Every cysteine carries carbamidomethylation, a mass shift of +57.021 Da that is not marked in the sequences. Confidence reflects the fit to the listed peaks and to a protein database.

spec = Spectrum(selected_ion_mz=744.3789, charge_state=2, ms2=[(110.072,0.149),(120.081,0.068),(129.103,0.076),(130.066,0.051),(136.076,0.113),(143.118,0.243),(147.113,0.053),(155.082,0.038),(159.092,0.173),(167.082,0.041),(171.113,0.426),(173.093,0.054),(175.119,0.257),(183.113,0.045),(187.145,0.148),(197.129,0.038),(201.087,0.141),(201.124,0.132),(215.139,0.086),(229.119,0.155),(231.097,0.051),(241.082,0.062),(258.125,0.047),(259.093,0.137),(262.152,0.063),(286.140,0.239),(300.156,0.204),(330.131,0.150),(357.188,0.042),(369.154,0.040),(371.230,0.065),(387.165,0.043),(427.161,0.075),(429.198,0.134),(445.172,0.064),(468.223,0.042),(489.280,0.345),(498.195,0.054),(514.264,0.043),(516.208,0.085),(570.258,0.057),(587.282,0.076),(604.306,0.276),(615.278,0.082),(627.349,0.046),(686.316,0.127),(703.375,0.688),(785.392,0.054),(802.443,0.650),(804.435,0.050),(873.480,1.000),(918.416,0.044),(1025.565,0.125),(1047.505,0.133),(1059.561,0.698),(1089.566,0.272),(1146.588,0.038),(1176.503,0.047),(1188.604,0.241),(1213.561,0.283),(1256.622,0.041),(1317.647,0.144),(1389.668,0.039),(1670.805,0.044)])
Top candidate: VAEEWAVVDNLSR (confident, 99%)
Chemical formula: C65H102N18O22
Error: +1.1 ppm
Bonds covered: 10 of 12
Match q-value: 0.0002
Organism: Streptomyces rimosus
Precursor neutral mass: 1486.743 Da
Order taken from the database: V1-A2, N10-L11
Fragment assignments: a2 143.12; immonium W 159.09; b2 171.11; int. AE-CO 173.09; y1 175.12; int. LS-H2O 183.11; int. AE 201.09; int. LS 201.12; int. EE-CO 231.10; int. EE-H2O 241.08; int. WA 258.13; int. EE 259.09; y2 262.15; b3 300.16; int. AEE 330.13; int. EWA-H2O 369.15; int. EWA 387.17; int. EEW-H2O 427.16; b4 429.20; int. EEW 445.17; y4 489.28; int. AEEW 516.21; y5-NH3 587.28; y5 604.31; b5 615.28; b6 686.32; y6 703.38; b7 785.39; y7 802.44; y8 873.48; y9 1059.56; y10 1188.60; y11 1317.65

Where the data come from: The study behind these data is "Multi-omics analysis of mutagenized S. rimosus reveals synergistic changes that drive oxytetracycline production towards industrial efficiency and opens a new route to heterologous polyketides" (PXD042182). Sample origin: Streptomyces rimosus subsp. rimosus. The sample: material: cells. The proteins had been digested by trypsin. Measurements were performed with Q Exactive HF as the instrument. Where isotope peaks gave a fragment's charge, it was converted to its singly charged m/z.